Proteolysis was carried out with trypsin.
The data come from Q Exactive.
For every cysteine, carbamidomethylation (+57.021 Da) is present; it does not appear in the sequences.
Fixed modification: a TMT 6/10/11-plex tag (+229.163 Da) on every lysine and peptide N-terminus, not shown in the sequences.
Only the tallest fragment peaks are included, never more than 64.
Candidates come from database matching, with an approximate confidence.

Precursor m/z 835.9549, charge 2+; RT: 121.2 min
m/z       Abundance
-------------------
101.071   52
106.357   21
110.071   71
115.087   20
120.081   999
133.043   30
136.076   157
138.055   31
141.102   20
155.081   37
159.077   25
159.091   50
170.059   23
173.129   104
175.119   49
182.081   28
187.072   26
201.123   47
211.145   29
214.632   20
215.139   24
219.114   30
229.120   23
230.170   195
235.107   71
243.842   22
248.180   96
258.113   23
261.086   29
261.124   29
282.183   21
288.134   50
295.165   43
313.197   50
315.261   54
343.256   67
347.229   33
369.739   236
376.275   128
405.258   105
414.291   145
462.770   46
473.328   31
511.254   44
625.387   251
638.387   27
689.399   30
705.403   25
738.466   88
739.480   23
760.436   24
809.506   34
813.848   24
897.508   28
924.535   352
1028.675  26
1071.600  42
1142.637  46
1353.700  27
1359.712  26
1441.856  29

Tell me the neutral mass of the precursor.
(m/z − 1.00728) × 2 = 1669.895 Da.

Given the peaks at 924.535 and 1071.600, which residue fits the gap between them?
Gap: 147.065 | Match: phenylalanine (F) | Residue mass: 147.068

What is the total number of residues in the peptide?
Residue count: 13.

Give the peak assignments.
120.08 imm F, 924.54 b7+, 625.39 b4+, 230.17 cleaved tag, 136.08 imm Y, 414.29 b2+, 173.13 int. SL-CO, 738.47 b5+, 235.11 int. FS, 343.26 b1+, 315.26 a1+, 201.12 int. SL, 1142.64 b9+, 511.25 y4-H2O+, 295.17 y2+, 1071.60 b8+, 809.51 b6+, 219.11 int. FA, 182.08 y1+, 1359.71 b11-NH3+, 187.07 int. AD, 159.08 int. AD-CO

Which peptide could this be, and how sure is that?
- IAPNLADFAFSLY	99%

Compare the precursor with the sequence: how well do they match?
Referenced to the computed m/z of 835.9532, the error is +2.0 ppm.

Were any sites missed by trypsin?
None present.

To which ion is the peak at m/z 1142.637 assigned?
Identity of m/z 1142.637: b9+ - the first 9 residues (IAPNLADFA), charge 1+.

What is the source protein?
Serpin family A member 1 (SERPINA1, A0A8P0SPL0), residues 51 to 63 (not unique: other genes encoding it, 2).